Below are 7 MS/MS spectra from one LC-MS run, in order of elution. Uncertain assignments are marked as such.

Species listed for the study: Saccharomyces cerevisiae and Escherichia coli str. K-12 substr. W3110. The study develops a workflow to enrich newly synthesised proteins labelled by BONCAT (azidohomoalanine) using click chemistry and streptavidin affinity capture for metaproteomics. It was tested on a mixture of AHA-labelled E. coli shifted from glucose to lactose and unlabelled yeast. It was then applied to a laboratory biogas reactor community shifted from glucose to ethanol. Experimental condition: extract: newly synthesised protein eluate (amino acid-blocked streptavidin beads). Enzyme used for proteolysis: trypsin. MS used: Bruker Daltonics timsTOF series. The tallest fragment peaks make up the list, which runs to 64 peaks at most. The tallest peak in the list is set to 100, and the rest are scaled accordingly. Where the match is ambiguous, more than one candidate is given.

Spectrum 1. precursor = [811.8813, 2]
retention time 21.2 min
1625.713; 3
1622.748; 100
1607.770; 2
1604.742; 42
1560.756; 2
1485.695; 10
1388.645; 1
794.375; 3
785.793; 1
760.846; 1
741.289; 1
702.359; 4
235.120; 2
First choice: HPDQSEQVPGMIER, 0.60; or anything else, 0.40
Neutral mass: 1621.748 Da
Ion assignments: 235.120 [b2]; 702.359 [y6]; 1388.645 [y12]; 1485.695 [y13]

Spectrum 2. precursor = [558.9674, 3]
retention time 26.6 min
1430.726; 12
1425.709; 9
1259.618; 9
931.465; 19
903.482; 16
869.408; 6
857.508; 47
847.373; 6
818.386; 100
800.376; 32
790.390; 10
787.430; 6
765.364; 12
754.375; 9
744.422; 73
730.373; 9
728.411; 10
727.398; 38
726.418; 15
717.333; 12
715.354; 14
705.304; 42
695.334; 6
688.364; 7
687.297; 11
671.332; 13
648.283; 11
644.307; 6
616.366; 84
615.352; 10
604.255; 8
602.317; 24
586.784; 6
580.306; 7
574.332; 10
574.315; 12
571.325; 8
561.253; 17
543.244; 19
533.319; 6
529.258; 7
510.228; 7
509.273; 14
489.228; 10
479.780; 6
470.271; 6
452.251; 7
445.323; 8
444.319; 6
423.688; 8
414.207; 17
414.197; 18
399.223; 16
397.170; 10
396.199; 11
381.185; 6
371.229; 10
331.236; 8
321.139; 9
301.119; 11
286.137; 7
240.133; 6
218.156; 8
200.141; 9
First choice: TDSKESGIIQGDLIAK, 0.99
Cleavages seen: 9 of 15; Taxon: Escherichia coli; Neutral mass: 1673.880 Da; Order taken from the database: D2-E5, G11-D12, I14-K16
Ion assignments: 200.141 [y2-H2O]; 286.137 [internal-GDL]; 331.236 [y3]; 371.229 [internal-SGII]; 399.223 [internal-GDLI]; 414.197 [b4-H2O]; 444.319 [y4]; 543.244 [b5-H2O]; 561.253 [b5]; 616.366 [y6]; 648.283 [b6]; 687.297 [b7-H2O]; 705.304 [b7]; 726.418 [y7-H2O]; 727.398 [y7-NH3]; 744.422 [y7]; 787.430 [y15^2]; 790.390 [a8]; 800.376 [b8-H2O]; 818.386 [b8]; 857.508 [y8]; 903.482 [a9]; 931.465 [b9]

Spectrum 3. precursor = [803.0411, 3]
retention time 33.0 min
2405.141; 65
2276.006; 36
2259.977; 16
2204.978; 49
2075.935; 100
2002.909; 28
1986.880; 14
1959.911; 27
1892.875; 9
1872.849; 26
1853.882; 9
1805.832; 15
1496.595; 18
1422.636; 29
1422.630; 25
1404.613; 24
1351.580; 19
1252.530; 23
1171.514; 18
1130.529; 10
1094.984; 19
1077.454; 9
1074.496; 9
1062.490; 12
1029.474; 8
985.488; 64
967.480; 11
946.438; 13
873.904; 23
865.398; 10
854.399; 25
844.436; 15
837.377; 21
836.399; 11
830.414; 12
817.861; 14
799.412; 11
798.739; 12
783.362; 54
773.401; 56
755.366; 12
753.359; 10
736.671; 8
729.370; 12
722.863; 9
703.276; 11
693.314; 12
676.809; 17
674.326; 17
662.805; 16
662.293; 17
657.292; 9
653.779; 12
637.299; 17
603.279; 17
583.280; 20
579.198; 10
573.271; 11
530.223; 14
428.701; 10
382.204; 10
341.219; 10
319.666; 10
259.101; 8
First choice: AKGMNTAVGDEGGYAPNLGSNAEAL, 0.90
Cleavages seen: 9 of 24; Taxon: Escherichia coli; Neutral mass: 2406.101 Da; Order taken from the database: A1-A7, D10-Y14, P16-L18, G19-A22
Ion assignments: 259.101 [internal-GSN]; 382.204 [internal-PNLG]; 583.280 [internal-PNLGSN]; 657.292 [b7-NH3]; 674.326 [b7]; 773.401 [b8]; 830.414 [b9]; 865.398 [b18-NH3^2]; 873.904 [b18^2]; 967.480 [y10-H2O]; 985.488 [y10]; 1029.474 [b22-H2O^2]; 1351.580 [b14]; 1404.613 [b15-H2O]; 1422.630 [b15]; 1872.849 [b20-H2O]; 1986.880 [b21-H2O]; 2002.909 [y21-NH3]; 2075.935 [b22]; 2204.978 [b23]; 2276.006 [b24]

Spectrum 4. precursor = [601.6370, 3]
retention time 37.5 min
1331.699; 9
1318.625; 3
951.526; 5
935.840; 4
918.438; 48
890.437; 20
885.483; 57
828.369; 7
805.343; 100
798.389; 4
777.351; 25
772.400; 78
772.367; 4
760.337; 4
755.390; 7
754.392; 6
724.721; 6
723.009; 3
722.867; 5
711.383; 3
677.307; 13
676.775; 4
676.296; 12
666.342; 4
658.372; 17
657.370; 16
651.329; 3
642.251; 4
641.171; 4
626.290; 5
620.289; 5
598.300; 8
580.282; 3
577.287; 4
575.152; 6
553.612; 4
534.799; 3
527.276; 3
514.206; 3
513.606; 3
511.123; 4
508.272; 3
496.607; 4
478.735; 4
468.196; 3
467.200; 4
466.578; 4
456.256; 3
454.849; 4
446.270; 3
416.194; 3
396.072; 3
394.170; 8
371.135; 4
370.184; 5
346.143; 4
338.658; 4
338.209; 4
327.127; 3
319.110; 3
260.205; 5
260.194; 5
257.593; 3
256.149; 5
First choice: REEFGGELIDGGPWLK, 0.90
Cleavages seen: 7 of 15; Taxon: Escherichia coli; Neutral mass: 1801.889 Da; Order taken from the database: R1-G6, G11-P13, L15-K16
Ion assignments: 260.194 [y2]; 327.127 [internal-DGGP]; 338.658 [b6^2]; 394.170 [b7-H2O^2]; 446.270 [y3]; 657.370 [y6]; 676.296 [b6]; 754.392 [y7-H2O]; 772.367 [b14^2]; 772.400 [y7]; 777.351 [a7]; 805.343 [b7]; 885.483 [y8]; 890.437 [a8]; 918.438 [b8]

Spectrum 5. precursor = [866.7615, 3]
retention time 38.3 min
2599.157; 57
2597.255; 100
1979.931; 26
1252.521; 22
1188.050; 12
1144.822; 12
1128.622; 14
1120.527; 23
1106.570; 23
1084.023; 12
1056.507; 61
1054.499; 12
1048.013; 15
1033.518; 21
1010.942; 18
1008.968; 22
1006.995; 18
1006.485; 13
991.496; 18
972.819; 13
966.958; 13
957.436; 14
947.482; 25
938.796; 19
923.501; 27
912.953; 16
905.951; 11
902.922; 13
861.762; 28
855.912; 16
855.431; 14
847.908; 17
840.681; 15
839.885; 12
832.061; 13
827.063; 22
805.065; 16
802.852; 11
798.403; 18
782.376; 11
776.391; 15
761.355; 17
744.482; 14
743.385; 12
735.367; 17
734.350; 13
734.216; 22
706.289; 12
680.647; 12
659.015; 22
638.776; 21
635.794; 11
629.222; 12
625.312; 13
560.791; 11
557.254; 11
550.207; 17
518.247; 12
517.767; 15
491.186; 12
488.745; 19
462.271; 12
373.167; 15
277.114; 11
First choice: TAGN[Deamidated]GQFKAVGDSLEAQQYGIAFPK, 0.40; or anything else, 0.60
Neutral mass: 2597.263 Da
Ion assignments: 462.271 [y4]; 517.767 [y9-NH3^2]; 923.501 [y8]

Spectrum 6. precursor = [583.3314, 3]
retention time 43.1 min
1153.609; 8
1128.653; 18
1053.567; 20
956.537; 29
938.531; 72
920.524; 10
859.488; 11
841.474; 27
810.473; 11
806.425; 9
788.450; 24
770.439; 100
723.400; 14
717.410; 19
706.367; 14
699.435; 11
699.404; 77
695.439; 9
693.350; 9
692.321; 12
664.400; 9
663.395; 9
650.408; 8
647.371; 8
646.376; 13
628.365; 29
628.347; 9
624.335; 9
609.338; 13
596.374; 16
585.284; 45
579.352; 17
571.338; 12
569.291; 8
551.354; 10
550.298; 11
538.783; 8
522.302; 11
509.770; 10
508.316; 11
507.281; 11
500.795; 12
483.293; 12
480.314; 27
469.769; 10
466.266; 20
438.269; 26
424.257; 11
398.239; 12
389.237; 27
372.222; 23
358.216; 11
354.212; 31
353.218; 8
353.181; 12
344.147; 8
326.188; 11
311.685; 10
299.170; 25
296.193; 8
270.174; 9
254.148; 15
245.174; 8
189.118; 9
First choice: none found
Neutral mass: 1746.972 Da

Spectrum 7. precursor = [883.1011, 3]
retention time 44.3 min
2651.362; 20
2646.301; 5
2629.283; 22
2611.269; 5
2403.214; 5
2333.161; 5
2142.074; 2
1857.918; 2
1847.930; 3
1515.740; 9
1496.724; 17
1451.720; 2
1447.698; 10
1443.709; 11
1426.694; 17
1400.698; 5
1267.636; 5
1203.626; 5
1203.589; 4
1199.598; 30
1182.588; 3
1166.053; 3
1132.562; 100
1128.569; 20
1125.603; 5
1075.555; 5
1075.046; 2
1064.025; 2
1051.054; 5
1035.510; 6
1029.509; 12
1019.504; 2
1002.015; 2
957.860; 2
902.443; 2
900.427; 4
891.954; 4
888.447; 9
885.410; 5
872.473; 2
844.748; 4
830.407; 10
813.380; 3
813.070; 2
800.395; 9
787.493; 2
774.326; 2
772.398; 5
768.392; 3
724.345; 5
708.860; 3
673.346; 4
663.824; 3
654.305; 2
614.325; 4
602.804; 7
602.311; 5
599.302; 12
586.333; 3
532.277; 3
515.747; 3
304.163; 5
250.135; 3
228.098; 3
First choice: VSLWQGETQVASGTAPFGGEIIDER, 0.90
Cleavages seen: 11 of 24; Taxon: Escherichia coli; Neutral mass: 2646.281 Da; Order taken from the database: V1-Q5, G6-E7, T8-Q9, S12-T14, G18-I21, I22-D23, E24-R25
Ion assignments: 304.163 [y2]; 532.277 [y4]; 586.333 [a5]; 602.311 [y11^2]; 614.325 [b5]; 772.398 [a7]; 800.395 [b7]; 888.447 [y8]; 1029.509 [b9]; 1035.510 [y9]; 1128.569 [b10]; 1132.562 [y10]; 1166.053 [y22-NH3^2]; 1182.588 [b11-NH3]; 1199.598 [b11]; 1203.589 [y11]; 1426.694 [b14-H2O]; 1515.740 [b15]; 1847.930 [y18]